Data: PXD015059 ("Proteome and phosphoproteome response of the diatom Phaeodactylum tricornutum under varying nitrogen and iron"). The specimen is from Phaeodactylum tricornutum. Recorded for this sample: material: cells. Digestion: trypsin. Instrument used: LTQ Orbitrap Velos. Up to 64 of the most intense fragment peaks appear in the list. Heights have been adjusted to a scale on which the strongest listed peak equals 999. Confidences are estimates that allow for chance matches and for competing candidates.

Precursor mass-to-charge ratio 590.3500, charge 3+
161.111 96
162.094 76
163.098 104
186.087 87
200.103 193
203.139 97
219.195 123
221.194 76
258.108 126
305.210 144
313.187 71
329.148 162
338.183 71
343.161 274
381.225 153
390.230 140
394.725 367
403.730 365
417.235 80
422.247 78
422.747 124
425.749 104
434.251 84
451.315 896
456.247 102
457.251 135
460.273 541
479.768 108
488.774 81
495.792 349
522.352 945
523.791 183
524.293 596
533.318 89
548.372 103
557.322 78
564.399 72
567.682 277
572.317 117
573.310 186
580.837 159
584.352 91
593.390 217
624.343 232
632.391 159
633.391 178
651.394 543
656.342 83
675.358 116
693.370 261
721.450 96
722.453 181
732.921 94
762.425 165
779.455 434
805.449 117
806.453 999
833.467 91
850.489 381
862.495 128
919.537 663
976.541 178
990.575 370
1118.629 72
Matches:
1) (itraq8)-Q(deam)ASTLIAQEAK(itraq8) (99%)
Molecular formula: C63[13C]14H133N19[15N]2O25; Source protein: Small ribosomal subunit protein uS2c (rps2, A0T0E0); Position in protein: 75-85; Organism: Phaeodactylum tricornutum; Observed mass: 1768.028 Da; Order not fixed by the main ion series: S3-T4
Explained peaks: 200.103 = internal-AQ, 258.108 = internal-QE, 305.210 = tag ion, 313.187 = internal-IAQ, 381.225 = y4-H2O++, 390.230 = y4++, 417.235 = y5-NH3++, 422.247 = y9+++, 425.749 = y5++, 434.251 = b1, 451.315 = y1, 522.352 = y2, 580.837 = y8-NH3++, 633.391 = y3-H2O, 651.394 = y3, 675.358 = b4-H2O, 693.370 = b4, 762.425 = y4-NH3, 779.455 = y4, 806.453 = b5, 833.467 = y5-NH3, 850.489 = y5, 919.537 = b6, 990.575 = b7, 1118.629 = b8